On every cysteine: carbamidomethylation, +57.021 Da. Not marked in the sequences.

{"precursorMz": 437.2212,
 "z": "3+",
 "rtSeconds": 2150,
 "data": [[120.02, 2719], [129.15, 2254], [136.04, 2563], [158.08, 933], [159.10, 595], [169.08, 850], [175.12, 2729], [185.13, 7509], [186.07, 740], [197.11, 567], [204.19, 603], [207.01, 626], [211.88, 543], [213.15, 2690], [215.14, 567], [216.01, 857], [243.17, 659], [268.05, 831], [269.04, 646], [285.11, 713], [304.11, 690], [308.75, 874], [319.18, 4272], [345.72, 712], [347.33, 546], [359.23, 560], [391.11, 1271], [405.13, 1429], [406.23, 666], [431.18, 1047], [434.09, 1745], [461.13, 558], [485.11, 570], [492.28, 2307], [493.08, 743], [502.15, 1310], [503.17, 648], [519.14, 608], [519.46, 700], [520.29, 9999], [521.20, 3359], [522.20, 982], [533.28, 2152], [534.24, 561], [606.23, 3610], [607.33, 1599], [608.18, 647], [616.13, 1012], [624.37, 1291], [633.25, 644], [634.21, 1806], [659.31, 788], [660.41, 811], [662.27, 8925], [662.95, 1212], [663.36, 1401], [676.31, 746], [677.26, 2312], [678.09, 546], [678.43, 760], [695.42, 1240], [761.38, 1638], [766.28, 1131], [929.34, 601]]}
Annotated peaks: 520.29 b4+ | 606.23 y5+ | 521.20 b4+ M+1 | 175.12 y1+ | 120.02 imm F | 677.26 y6+ | 129.15 a1+ | 607.33 y5+ M+1 | 405.13 y3+ | 502.15 b4-H2O+ or y4-NH3+ | 391.11 b3+ | 431.18 precursor-H2O+++ | 158.08 y1-NH3+ | 659.31 y6-H2O+ | 633.25 b5+ | 519.14 y4+ | 678.09 y6+ M+1
Proposed sequence: RFSEIASNTER (firm)
PTMs: none | Explained intensity: 37% | Bond coverage: 7 of 10 | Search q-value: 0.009 | From protein: Chitinase-3-like protein 1 (Chi3l1, Q61362) | Precursor neutral mass: 1308.642 Da | Residues whose order the peaks leave open: R1-S3, T9-E10

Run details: Organism of origin: Mus musculus. enzyme=trypsin. Expect fragment mass errors of up to 0.5 m/z.